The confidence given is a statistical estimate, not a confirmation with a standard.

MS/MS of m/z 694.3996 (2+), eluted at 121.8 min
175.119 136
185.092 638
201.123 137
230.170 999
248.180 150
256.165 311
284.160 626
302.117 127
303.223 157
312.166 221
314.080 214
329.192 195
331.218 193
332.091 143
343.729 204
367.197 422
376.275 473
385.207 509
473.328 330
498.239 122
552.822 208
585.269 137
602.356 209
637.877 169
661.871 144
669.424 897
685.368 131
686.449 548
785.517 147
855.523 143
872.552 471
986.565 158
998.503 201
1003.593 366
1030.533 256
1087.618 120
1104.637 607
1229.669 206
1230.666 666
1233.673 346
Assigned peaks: 376.28 (y1 +K[TMT6plex]) | 686.45 (y4 +PGR) | 785.52 (y5 +V) | 872.55 (y6 +S) | 1003.59 (y7 +M) | 1104.64 (y8 +T) | 552.82 (y8(2+)) | 602.36 (y9(2+) +V) | 637.88 (y10(2+) +A) | 185.09 (b2 +[Acetyl]-AA) | 284.16 (b3 +V) | 385.21 (b4 +T) | 669.42 (y4-NH3) | 855.52 (y6-NH3) | 986.57 (y7-NH3) | 1087.62 (y8-NH3) | 367.20 (b4-H2O) | 498.24 (b5-H2O) | 585.27 (b6-H2O) | 256.17 (a3) | 201.12 (int VT) | 230.17 (intact tag)
Likeliest peptide: [Acetyl]-AAVTMSVPGRK[TMT6plex]
Reliability: confident, 99%
Theoretical neutral mass: 1386.7856 Da
Matched intensity: 68%
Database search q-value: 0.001
Protein: Myosin-14 (MYH14, Q7Z406)
Neutral mass: 1386.785 Da

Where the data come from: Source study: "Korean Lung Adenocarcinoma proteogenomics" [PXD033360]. Material from Homo sapiens was analysed. Sample conditions: material: lung tissue; clinical group: never-smoker lung adenocarcinoma without EGFR or ALK alteration; extract: tryptic peptides, high-pH reversed-phase fraction, global proteome; fraction: 19. Proteins were subjected to digestion with trypsin. Acquired on Q Exactive with HCD.